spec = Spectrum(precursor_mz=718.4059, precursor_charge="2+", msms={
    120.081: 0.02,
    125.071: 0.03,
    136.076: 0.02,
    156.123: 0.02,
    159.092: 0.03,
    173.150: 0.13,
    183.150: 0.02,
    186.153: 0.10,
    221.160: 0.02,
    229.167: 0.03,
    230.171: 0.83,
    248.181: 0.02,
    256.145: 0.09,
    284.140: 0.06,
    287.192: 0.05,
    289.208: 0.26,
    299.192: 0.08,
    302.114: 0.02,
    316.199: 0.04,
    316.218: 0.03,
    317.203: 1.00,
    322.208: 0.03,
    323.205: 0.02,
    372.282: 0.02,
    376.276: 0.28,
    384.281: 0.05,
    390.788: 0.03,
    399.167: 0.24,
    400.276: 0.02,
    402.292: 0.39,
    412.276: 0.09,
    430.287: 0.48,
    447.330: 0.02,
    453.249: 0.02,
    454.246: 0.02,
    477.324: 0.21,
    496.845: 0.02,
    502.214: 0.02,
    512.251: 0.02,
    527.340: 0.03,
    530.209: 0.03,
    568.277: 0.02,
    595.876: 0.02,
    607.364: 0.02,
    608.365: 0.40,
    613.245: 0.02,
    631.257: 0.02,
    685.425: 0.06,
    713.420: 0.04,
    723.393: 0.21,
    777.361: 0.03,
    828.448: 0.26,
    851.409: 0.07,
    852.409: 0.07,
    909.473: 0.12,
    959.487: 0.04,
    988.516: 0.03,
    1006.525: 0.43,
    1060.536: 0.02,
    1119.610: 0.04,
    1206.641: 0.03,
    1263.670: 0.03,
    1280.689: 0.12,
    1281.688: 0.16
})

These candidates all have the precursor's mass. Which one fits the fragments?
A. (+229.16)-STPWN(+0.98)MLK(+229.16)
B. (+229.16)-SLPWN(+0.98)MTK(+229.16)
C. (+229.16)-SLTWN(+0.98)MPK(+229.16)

The answer is B. Compare the matched b and y ions: 4 for A, 14 for B and 7 for C.

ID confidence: confident, 99%
Identified fragments: [(317.203, "b1"), (230.171, "tag ion"), (430.287, "b2"), (1006.525, "y6"), (608.365, "y3"), (402.292, "a2"), (376.276, "y1"), (289.208, "a1"), (828.448, "b5"), (399.167, "internal-PWN(+0.98)"), (723.393, "y4"), (477.324, "y2"), (909.473, "y5"), (412.276, "b2-H2O"), (256.145, "internal-PW-CO"), (284.140, "internal-PW"), (685.425, "a4"), (1119.610, "y7"), (713.420, "b4"), (959.487, "b6"), (159.092, "imm. W"), (988.516, "y6-H2O"), (527.340, "b3"), (530.209, "internal-PWN(+0.98)M"), (302.114, "internal-WN(+0.98)"), (512.251, "internal-LPWN(+0.98)"), (631.257, "internal-PWN(+0.98)MT"), (1060.536, "b7")]